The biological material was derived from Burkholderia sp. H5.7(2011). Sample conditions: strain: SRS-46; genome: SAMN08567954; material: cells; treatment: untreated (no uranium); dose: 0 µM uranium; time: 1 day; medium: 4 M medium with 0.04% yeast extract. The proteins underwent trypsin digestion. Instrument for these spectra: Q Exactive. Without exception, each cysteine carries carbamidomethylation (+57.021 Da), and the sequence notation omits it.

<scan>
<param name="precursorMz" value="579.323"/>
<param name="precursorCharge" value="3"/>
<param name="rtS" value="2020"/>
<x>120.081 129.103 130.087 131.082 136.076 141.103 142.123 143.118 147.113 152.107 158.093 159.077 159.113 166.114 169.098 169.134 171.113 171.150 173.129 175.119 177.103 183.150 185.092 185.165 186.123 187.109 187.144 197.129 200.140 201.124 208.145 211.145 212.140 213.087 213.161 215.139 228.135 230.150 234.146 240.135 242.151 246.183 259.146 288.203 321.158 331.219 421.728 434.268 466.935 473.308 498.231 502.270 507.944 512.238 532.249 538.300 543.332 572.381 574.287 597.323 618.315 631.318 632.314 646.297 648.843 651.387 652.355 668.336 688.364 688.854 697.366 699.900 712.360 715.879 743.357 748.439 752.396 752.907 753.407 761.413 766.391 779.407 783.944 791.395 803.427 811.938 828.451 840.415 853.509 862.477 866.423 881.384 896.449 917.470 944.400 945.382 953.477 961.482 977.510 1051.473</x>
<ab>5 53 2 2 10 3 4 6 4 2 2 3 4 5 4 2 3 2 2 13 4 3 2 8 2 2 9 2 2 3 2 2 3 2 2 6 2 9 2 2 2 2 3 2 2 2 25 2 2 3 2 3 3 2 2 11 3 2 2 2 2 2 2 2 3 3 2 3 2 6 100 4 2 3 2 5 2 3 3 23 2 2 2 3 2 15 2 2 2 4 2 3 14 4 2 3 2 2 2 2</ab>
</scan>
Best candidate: LTKPYRDNPLSLYR (99%)
Modified residues: none
Theoretical neutral mass: 1734.9417 Da
Explained intensity: 50%
Precursor neutral mass: 1734.947 Da
Residues whose order the peaks leave open: Y5-R6, S11-L12
Annotated peaks:
175.119 y1 +R
538.300 y4 +SLY
651.387 y5 +L
748.439 y6 +P
862.477 y7 +N
977.510 y8 +D
648.843 y10++ +YR
697.366 y11++ +P
761.413 y12++ +K
507.944 y12+++
811.938 y13++ +T
215.139 b2 +LT
699.900 b12++
158.093 y1-NH3
321.158 y2-NH3
688.364 y11-H2O++
688.854 y11-NH3++
752.907 y12-NH3++
803.427 y13-NH3++
197.129 b2-H2O
187.144 a2
173.129 int(LS-CO)
183.150 int(PL-CO)
201.124 int(LS)
211.145 int(PL)
212.140 int(TK-H2O)
230.150 int(TK)
532.249 int(PYRD)
646.297 int(PYRDN)
136.076 immonium Y
753.407 y12-NH3++ isotope